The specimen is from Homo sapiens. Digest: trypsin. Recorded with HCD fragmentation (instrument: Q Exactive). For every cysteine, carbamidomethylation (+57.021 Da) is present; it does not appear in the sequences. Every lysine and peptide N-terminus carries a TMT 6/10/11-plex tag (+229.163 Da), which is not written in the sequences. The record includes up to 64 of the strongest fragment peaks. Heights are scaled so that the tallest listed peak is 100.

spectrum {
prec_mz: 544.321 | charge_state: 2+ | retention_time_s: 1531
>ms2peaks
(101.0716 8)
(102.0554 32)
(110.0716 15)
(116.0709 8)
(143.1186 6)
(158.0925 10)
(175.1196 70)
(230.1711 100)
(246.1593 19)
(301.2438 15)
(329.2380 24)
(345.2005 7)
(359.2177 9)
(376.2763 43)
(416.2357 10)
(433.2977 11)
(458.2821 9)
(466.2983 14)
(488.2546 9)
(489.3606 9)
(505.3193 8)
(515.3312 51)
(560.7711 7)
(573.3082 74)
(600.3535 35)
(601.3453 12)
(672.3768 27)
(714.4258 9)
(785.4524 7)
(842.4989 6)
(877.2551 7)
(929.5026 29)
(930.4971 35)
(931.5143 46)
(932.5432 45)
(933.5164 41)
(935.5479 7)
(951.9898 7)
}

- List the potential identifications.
  VEDVLQR, 98%

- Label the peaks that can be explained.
  175.1196  y1
515.3312  y4
329.2380  b1
458.2821  b2
573.3082  b3
672.3768  b4
785.4524  b5
158.0925  y1-NH3
301.2438  a1
101.0716  immonium Q
102.0554  immonium E
230.1711  whole tag

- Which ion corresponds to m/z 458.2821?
  m/z 458.2821 is b2: the first 2 residues (VE), charge 1+.

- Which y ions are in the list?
  y1 and y4.